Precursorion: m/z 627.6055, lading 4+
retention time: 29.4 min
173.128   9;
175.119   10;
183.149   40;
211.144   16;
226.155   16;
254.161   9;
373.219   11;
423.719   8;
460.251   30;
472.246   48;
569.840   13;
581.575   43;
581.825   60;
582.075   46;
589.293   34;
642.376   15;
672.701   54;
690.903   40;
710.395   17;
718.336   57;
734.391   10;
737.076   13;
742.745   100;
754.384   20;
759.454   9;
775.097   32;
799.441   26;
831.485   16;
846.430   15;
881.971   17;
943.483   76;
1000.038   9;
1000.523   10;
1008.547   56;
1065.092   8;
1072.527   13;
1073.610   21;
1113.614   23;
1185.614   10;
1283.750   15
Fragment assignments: [(175.12, "y1"), (183.15, "LP-CO internal"), (211.14, "LP internal"), (226.16, "PK internal"), (254.16, "PR internal"), (373.22, "y3"), (423.72, "y7^2+"), (460.25, "y4"), (472.25, "y8^2+"), (581.58, "y20^4+"), (581.83, "y20^4+ isotope"), (582.08, "y20^4+ 2nd isotope"), (589.29, "y5"), (672.70, "y17^3+"), (710.40, "y18^3+"), (718.34, "y6"), (734.39, "y12^2+"), (742.75, "y19^3+"), (775.10, "y20^3+"), (831.49, "b15^2+"), (846.43, "y7"), (881.97, "y15^2+"), (943.48, "y8"), (1000.04, "y17-NH3^2+"), (1008.55, "y17^2+"), (1065.09, "y18^2+"), (1072.53, "y9"), (1113.61, "y19^2+"), (1185.61, "y10")]
Plausible peptides:
  ALPPLPRPPTPK(cam)LEPKEESPTR: more likely than not, 70%
Neutral mass: 2506.393 Da

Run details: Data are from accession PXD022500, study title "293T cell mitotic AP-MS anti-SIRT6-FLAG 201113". Taxonomy: Homo sapiens. Conditions of this sample: strain: HEK293T; material: cells; treatment: paclitaxel (mitotic arrest); time: mitosis; medium: DMEM with 10% fetal bovine serum; extract: anti-FLAG immunoprecipitation, in-gel digest. Digestion protease: trypsin. The mass spectrometer used was Q Exactive HF, with HCD as the fragmentation method.